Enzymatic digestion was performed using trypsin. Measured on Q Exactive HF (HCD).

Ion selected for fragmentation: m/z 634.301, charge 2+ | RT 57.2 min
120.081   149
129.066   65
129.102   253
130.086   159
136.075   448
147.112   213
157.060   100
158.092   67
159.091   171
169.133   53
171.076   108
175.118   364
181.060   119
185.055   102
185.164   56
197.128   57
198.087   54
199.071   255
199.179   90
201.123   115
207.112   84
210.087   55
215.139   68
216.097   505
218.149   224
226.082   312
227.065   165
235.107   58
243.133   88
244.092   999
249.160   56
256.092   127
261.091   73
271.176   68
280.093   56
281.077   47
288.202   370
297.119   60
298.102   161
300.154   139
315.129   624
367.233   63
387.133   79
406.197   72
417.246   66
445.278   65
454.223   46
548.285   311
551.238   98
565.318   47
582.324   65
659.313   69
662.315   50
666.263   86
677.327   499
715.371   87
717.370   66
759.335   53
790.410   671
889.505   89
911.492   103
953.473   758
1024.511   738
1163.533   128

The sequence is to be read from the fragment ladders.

Precursor m/z = 634.301, charge = 2+, neutral mass = 1266.587 Da.

y ladder as read from the C-terminus, with water plus a proton (19.018) as the base:
y1 175.118: +156.100 = R
y2 288.202: +113.084 = L/I
y3 417.246: +129.044 = E
y4 548.285: +131.039 = M
y5 677.327: +129.042 = E
y6 790.410: +113.083 = L/I
y7 953.473: +163.063 = Y
y8 1024.511: +71.038 = A
From the final y ion to the full peptide (MH+): 243.08 = a gap consistent with D + Q, or E + N, or G + W

Starting from a proton (1.007), the b series reads from the N-terminus:
b2 244.092: +243.085 = a gap consistent with D + Q, or E + N, or G + W
b3 315.129: +71.037 = A

Putting the steps together: [gap 243.085]AYLEMELR. This is not a full sequence. I and L are not distinguished.

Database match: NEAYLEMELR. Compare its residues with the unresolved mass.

NE accounts for the 243.085 gap (calc. 243.086).
The peptide's calculated mass is 1266.591 Da.

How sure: very strong
Fragment annotation: [(136.075, "Imm-Y"), (158.092, "y1-NH3"), (175.118, "y1"), (207.112, "int AY-CO"), (215.139, "int LE-CO"), (216.097, "a2"), (226.082, "b2-H2O"), (227.065, "b2-NH3"), (235.107, "int AY"), (243.133, "int LE"), (244.092, "b2"), (261.091, "int EM"), (271.176, "y2-NH3"), (288.202, "y2"), (297.119, "b3-H2O"), (298.102, "b3-NH3"), (315.129, "b3"), (406.197, "int YLE"), (417.246, "y3"), (548.285, "y4"), (659.313, "y5-H2O"), (677.327, "y5"), (790.410, "y6"), (953.473, "y7"), (1024.511, "y8")]